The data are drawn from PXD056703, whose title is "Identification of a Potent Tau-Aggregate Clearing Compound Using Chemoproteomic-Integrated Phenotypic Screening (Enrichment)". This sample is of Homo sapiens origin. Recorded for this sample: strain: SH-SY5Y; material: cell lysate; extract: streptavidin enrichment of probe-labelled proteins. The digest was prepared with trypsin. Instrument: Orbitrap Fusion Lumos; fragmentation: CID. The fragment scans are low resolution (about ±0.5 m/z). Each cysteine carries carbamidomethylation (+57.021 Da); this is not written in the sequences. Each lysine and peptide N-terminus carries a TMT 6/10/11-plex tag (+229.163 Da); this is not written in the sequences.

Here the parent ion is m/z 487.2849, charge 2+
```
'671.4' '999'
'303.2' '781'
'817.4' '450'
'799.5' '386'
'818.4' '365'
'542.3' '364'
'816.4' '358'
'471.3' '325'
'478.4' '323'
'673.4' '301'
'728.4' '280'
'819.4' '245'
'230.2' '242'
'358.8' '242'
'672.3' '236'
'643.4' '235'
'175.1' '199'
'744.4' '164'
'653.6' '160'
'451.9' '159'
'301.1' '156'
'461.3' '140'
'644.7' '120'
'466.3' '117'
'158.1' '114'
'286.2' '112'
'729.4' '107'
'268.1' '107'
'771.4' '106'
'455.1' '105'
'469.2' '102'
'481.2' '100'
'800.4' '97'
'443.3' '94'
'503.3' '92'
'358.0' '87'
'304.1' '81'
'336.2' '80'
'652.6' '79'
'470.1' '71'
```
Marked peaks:
* 175.1 = y1
* 303.2 = y3
* 503.3 = y5
* 673.4 = y7
* 301.1 = b1
* 471.3 = b3
* 542.3 = b4
* 671.4 = b5
* 728.4 = b6
* 799.5 = b7
* 158.1 = y1-NH3
* 286.2 = y3-NH3
* 443.3 = a3
* 643.4 = a5
* 771.4 = a7
* 478.4 = precursor-H2O²⁺
* 672.3 = b5 iso1
* 729.4 = b6 iso1
* 800.4 = b7 iso1
Leading candidate: AGLAEGAR (0.98)
Mass error: -0.3 ppm; Explained intensity: 60%; Bonds covered: 6 of 7; From protein: Isoform 2 of Elongation factor 1-delta (EEF1D, P29692-2); Location: 265-272; Neutral mass: 972.555 Da; Residues the ladder does not order: G2-L3